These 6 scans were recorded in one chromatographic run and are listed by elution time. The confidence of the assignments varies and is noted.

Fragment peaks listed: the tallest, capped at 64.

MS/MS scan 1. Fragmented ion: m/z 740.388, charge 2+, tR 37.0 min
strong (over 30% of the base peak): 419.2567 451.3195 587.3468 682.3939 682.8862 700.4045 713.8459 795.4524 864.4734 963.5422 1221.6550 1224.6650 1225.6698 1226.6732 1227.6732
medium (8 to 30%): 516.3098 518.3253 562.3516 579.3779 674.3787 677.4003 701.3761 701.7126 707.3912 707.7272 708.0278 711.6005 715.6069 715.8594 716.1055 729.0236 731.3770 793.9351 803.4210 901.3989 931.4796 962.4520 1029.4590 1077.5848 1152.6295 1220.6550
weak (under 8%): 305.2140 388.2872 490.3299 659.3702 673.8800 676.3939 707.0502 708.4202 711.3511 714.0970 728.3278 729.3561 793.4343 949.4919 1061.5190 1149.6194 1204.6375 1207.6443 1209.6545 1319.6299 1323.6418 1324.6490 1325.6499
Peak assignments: y1 = 451.3195, y2 = 579.3779, y3 = 708.4202, y4 = 795.4524, y5 = 962.4520, y6 = 1061.5190, b1 = 419.2567, b2 = 518.3253, b5 = 901.3989, b6 = 1029.4590, y2-NH3 = 562.3516, y5-H3PO4 = 864.4734, y6-H3PO4 = 963.5422, b3-H3PO4 = 587.3468, b4-H3PO4 = 674.3787, b5-H3PO4 = 803.4210, b6-H3PO4 = 931.4796, a2 = 490.3299, p-H2O^2 = 731.3770, whole tag = 305.2140
Peptide call: (+304.21)-NVS(+79.97)SEQK(+304.21) 98%
Mods: a TMTpro tag on the N-terminus, phosphorylation on S3 and a TMTpro tag on K7
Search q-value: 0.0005

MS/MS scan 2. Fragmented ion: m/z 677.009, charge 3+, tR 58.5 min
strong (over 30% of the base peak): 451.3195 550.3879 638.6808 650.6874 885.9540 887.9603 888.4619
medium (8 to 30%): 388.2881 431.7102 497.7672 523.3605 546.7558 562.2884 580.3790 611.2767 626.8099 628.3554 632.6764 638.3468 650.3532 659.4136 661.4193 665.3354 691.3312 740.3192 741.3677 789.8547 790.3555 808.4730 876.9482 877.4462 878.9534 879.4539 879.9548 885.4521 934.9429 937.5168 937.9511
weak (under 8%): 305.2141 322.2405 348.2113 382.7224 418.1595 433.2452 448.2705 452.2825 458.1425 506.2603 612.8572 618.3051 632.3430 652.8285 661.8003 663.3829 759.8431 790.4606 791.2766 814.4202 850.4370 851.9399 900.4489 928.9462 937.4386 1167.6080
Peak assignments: y1 = 451.3195, y2 = 550.3879, y4 = 808.4730, y5 = 937.5168, y7 = 1167.6080, b1 = 452.2825, b3^2 = 348.2113, b4^2 = 431.7102, b6^2 = 546.7558, b7^2 = 611.2767, b9^2 = 740.3192, b10^2 = 789.8547, y3-H2O = 661.4193, y4-H2O = 790.4606, b4-H3PO4^2 = 382.7224, b5-H3PO4^2 = 433.2452, b6-H3PO4^2 = 497.7672, b7-H3PO4^2 = 562.2884, b8-H3PO4^2 = 626.8099, b9-H3PO4^2 = 691.3312, whole tag = 305.2141, b10^2 13C = 790.3555
Peptide call: (+304.21)-FSRS(+79.97)TEEEEVK(+304.21) 85%; (+304.21)-FS(+79.97)RSTEEEEVK(+304.21) 15%
Mods: a TMTpro tag on the N-terminus, phosphorylation on S4 and a TMTpro tag on K11
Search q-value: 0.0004

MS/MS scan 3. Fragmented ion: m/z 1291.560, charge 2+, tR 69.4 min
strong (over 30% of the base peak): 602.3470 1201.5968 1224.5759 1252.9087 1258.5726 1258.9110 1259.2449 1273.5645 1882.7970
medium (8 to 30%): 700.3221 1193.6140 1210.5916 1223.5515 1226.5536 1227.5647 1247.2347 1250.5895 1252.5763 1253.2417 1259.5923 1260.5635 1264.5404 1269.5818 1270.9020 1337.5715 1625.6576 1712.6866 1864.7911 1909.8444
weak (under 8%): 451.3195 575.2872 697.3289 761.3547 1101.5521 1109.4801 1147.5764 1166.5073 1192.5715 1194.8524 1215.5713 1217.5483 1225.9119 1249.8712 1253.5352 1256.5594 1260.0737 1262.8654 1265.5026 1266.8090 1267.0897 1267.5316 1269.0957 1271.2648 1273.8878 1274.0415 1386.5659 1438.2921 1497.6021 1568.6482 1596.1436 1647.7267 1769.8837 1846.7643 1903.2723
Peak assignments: y7 = 575.2872, y9 = 761.3547, y13 = 1109.4801, y14 = 1166.5073, y17 = 1337.5715, y18 = 1497.6021, y19 = 1568.6482, y20 = 1625.6576, y21 = 1712.6866, y23 = 1882.7970, b3 = 700.3221, b15 = 1647.7267, y23-H2O = 1864.7911, b3-H3PO4 = 602.3470, b9-H3PO4 = 1147.5764, b19-H3PO4 = 1909.8444
Peptide call: (+304.21)-S(+79.97)LDGLSGAC(+57.02)GGGGSSSSGETGAGGGR 90%
Mods: a TMTpro tag on the N-terminus, phosphorylation on S1 and carbamidomethylation on C9
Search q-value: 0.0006

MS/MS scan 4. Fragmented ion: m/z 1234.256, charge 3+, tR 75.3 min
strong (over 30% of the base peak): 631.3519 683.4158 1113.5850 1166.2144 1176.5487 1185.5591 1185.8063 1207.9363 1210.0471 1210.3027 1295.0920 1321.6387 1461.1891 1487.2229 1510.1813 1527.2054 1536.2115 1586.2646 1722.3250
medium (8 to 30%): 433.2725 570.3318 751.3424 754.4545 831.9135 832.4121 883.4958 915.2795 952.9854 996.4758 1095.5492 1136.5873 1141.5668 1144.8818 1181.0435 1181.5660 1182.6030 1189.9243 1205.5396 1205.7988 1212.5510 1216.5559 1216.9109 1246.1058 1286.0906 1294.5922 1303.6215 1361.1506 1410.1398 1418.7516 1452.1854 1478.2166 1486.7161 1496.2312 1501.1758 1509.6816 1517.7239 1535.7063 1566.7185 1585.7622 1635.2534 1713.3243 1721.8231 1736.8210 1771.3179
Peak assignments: y5 = 631.3519, y8 = 996.4758, y9 = 1095.5492, y11 = 1321.6387, y14^2 = 831.9135, y21^2 = 1294.5922, y25^2 = 1509.6816, b1 = 433.2725, b2 = 570.3318, b3 = 683.4158, b4 = 754.4545, b5 = 883.4958, b7 = 1113.5850, b19^2 = 1303.6215, b23^2 = 1535.7063, y21-NH3^2 = 1286.0906, y25-NH3^2 = 1501.1758, y27-H3PO4^2 = 1585.7622, b8-H3PO4 = 1182.6030, b17-H2O^2 = 1181.5660, b19-NH3^2 = 1295.0920, b23-H3PO4^2 = 1486.7161, b23-NH3^2 = 1527.2054, y14^2 13C = 832.4121, b23-H3PO4^2 13C = 1487.2229, y25^2 13C = 1510.1813, b23^2 13C = 1536.2115, y27-H3PO4^2 13C = 1586.2646
Peptide call: (+304.21)-QHIAETES(+79.97)PYQELQGQRPEVYSDLNTQR 85%
Mods: a TMTpro tag on the N-terminus and phosphorylation on S8
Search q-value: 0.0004

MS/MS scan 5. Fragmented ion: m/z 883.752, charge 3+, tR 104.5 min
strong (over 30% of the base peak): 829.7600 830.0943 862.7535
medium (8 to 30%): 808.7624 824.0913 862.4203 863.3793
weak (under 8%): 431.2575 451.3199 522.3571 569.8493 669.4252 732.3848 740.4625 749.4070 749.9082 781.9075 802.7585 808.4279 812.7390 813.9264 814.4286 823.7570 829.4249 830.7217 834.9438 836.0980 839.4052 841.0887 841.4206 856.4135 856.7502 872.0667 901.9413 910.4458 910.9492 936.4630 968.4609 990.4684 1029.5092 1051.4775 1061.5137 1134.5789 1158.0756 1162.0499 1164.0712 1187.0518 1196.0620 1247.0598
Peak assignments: y1 = 451.3199, y2 = 522.3571, y3 = 669.4252, y4 = 740.4625, y7^2 = 569.8493, y12^2 = 910.4458, y12-NH3^2 = 901.9413, b2-H3PO4 = 431.2575, b5-H3PO4 = 732.3848, b7-H3PO4 = 990.4684, p-CH4SO^3 = 862.4203, y12^2 13C = 910.9492
Peptide call: (+304.21)-GS(+79.97)VSDEEM(+15.99)M(+15.99)ELREAFAK(+304.21) 50%; (+304.21)-GSVS(+79.97)DEEM(+15.99)M(+15.99)ELREAFAK(+304.21) 35%

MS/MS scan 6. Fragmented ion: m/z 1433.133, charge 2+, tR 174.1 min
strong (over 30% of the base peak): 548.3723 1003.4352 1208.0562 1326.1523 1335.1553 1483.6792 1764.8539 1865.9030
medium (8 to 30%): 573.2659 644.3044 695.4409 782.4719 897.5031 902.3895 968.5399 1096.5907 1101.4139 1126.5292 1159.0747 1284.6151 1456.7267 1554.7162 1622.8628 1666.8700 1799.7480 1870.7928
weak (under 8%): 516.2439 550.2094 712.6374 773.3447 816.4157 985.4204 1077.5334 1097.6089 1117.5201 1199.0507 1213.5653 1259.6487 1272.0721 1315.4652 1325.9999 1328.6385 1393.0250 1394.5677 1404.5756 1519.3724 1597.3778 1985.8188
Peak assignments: y2 = 548.3723, y3 = 695.4409, y4 = 782.4719, y5 = 897.5031, y6 = 968.5399, y8 = 1096.5907, y9 = 1259.6487, y11 = 1483.6792, y12 = 1554.7162, y14 = 1764.8539, y15 = 1865.9030, y19^2 = 1126.5292, y20^2 = 1208.0562, y22^2 = 1328.6385, b9 = 1101.4139, y12-H3PO4 = 1456.7267, y14-H3PO4 = 1666.8700, y19-H3PO4^2 = 1077.5334, y19-H2O^2 = 1117.5201, y20-H3PO4^2 = 1159.0747, y20-H2O^2 = 1199.0507, b4-H3PO4 = 516.2439, b5-H3PO4 = 573.2659, b6-H3PO4 = 644.3044, b7-H3PO4 = 773.3447, b8-H3PO4 = 902.3895, b9-H3PO4 = 1003.4352, b11-H3PO4 = 1213.5653, b12-H3PO4 = 1284.6151, b17-H3PO4 = 1799.7480, b18-H3PO4 = 1870.7928, b19-H3PO4 = 1985.8188
Peptide call: (+42.01)-S(+79.97)LQYGAEETPLAGS(+79.97)YGAADSFPK(+304.21) 98%
Mods: acetylation on the N-terminus, phosphorylation on S1, phosphorylation on S14 and a TMTpro tag on K23
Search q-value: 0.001

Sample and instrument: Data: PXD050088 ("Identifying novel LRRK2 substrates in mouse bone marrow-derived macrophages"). In terms of species, the sample is from Mus musculus. The study asks how the Parkinson's disease-linked LRRK2 G2019S variant, and a kinase-dead D1994A mutant, change LRRK2 substrate phosphorylation in mouse bone marrow-derived macrophages after lysosomal damage. Wild-type and mutant macrophages, untreated or treated with LLOMe, were compared by TMTpro 16-plex proteomics and phosphoproteomics with four replicates per condition. The proteins were cleaved with trypsin. The spectra come from Orbitrap Eclipse, and fragmentation was by CID.